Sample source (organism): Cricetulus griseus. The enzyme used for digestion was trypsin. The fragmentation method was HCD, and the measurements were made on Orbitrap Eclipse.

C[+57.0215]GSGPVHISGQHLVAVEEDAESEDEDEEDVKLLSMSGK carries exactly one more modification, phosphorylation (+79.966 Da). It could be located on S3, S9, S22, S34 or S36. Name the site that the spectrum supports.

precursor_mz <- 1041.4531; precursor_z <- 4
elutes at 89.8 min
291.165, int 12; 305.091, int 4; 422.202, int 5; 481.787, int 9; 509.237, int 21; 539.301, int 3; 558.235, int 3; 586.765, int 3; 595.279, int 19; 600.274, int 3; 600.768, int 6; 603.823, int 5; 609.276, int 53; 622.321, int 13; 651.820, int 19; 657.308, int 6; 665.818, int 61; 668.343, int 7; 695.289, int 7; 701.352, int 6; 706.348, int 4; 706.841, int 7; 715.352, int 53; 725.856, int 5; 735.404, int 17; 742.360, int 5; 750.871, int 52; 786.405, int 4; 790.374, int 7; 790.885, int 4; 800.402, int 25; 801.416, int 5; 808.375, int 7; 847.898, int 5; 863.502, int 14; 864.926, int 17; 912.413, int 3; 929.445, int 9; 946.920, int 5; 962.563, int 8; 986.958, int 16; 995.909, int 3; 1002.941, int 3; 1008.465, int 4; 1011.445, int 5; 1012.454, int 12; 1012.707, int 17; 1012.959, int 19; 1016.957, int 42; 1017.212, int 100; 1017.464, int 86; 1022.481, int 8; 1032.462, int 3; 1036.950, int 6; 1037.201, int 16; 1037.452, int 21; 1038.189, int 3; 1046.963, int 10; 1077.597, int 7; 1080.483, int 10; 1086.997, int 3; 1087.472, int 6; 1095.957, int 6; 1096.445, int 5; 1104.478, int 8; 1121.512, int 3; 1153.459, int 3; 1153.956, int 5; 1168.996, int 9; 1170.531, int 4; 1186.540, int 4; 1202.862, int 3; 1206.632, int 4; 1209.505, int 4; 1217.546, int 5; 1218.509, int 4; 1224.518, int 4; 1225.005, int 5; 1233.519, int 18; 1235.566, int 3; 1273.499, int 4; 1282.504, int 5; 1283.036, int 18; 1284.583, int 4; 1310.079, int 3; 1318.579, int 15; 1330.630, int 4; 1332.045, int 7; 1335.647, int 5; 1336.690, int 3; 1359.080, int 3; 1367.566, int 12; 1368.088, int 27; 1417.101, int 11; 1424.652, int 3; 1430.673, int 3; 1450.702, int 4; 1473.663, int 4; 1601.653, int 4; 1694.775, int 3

S22 fits y(5) at 509.237, y(7) at 735.404 and y(8) at 863.502; the alternative, S34, fails to. Ion(s) b(12)++ at 609.276, b(13)++ at 665.818 and b(14)++ at 715.352: match for S22, no match for S9. y(5) at 509.237, y(7) at 735.404 and y(8) at 863.502 can be matched with the modification on S22, but not with it on S36. The modification is on S22: C[+57.0215]GSGPVHISGQHLVAVEEDAES[+79.9663]EDEDEEDVKLLSMSGK.

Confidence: 98%
What each peak is:
291.165,y(3)
422.202,y(4)
509.237,y(5)
622.321,y(6)
735.404,y(7)
863.502,y(8)
962.563,y(9)
481.787,y(9)++
1077.597,y(10)
539.301,y(10)++
1206.632,y(11)
603.823,y(11)++
668.343,y(12)++
1450.702,y(13)
725.856,y(13)++
790.374,y(14)++
1694.775,y(15)
847.898,y(15)++
912.413,y(16)++
995.909,y(17)++
1095.957,y(19)++
1153.459,y(20)++
1282.504,y(22)++
1332.045,y(23)++
1367.566,y(24)++
1417.101,y(25)++
1235.566,y(33)+++
305.091,b(3)
558.235,b(6)
695.289,b(7)
808.375,b(8)
1080.483,b(11)
1217.546,b(12)
609.276,b(12)++
1330.630,b(13)
665.818,b(13)++
715.352,b(14)++
750.871,b(15)++
800.402,b(16)++
864.926,b(17)++
929.445,b(18)++
986.958,b(19)++
1022.481,b(20)++
1086.997,b(21)++
946.920,y(17)-H3PO4++
1011.445,y(18)-H3PO4++
1046.963,y(19)-H3PO4++
1104.478,y(20)-H3PO4++
1168.996,y(21)-H3PO4++
1233.519,y(22)-H3PO4++
1273.499,y(22)-H2O++
1318.579,y(24)-H3PO4++
1368.088,y(25)-H3PO4++
1424.652,y(26)-H3PO4++
600.274,b(12)-H2O++
600.768,b(12)-NH3++
657.308,b(13)-NH3++
706.348,b(14)-H2O++
706.841,b(14)-NH3++
742.360,b(15)-NH3++
1121.512,b(22)-H3PO4++
1601.653,b(30)-H3PO4++
1016.957,parent-H3PO4++++
1036.950,parent-H2O++++
1037.201,parent-NH3++++
1017.212,parent-H3PO4++++ isotope
1017.464,parent-H3PO4++++ 2nd isotope
1037.452,parent-NH3++++ isotope
1153.956,y(20)++ isotope